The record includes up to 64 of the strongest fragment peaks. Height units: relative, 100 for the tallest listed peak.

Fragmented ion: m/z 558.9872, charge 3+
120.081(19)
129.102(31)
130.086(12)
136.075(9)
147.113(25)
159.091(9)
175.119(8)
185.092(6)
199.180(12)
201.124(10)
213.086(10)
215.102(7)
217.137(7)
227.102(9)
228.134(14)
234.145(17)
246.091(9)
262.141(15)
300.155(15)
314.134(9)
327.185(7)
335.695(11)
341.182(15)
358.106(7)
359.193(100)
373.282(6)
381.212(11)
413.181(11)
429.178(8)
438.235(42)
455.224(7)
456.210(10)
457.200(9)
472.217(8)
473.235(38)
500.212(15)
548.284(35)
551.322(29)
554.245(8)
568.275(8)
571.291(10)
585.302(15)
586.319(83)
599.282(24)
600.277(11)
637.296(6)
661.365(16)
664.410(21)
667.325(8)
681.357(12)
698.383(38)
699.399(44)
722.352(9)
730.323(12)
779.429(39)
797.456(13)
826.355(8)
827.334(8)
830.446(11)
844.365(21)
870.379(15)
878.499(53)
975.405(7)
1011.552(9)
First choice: LKNDNLVVDLLGFSK
Certainty: 99%
Next best: nothing close
Formula: C76H127N19O23
Precursor mass error: +2.7 ppm
Cleavages seen: 10 of 14
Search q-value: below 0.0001
Order taken from the database: L1-N5
Peak labels:
120.081(19) Imm-F
129.102(31) y1-H2O
130.086(12) y1-NH3
136.075(9) n/a
147.113(25) y1
159.091(9) n/a
175.119(8) n/a
185.092(6) n/a
199.180(12) n/a
201.124(10) n/a
213.086(10) n/a
215.102(7) n/a
217.137(7) n/a
227.102(9) n/a
228.134(14) n/a
234.145(17) y2
246.091(9) n/a
262.141(15) n/a
300.155(15) n/a
314.134(9) n/a
327.185(7) n/a
335.695(11) n/a
341.182(15) b6-NH3²⁺
358.106(7) n/a
359.193(100) n/a
373.282(6) n/a
381.212(11) y3
413.181(11) n/a
429.178(8) n/a
438.235(42) y4
455.224(7) n/a
456.210(10) n/a
457.200(9) n/a
472.217(8) internal KNDN
473.235(38) n/a
500.212(15) n/a
548.284(35) n/a
551.322(29) y5
554.245(8) n/a
568.275(8) b5-NH3
571.291(10) n/a
585.302(15) b5
586.319(83) n/a
599.282(24) n/a
600.277(11) n/a
637.296(6) n/a
661.365(16) n/a
664.410(21) y6
667.325(8) n/a
681.357(12) b6-NH3
698.383(38) b6
699.399(44) n/a
722.352(9) n/a
730.323(12) n/a
779.429(39) y7
797.456(13) b7
826.355(8) n/a
827.334(8) n/a
830.446(11) n/a
844.365(21) n/a
870.379(15) n/a
878.499(53) y8
975.405(7) n/a
1011.552(9) b9

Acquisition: This one is from Maribacter sp. MAR_2009_72. Recorded for this sample: strain: MAR_2009_72 (DSM 29384); material: cells; medium: HaHa_100V with 0.3 g/L casamino acids; treatment: galactose; dose: 2 g/L; time: harvest at OD600 0.25. Protein cleavage by trypsin. The mass spectrometer used was Q Exactive HF, with HCD as the fragmentation method.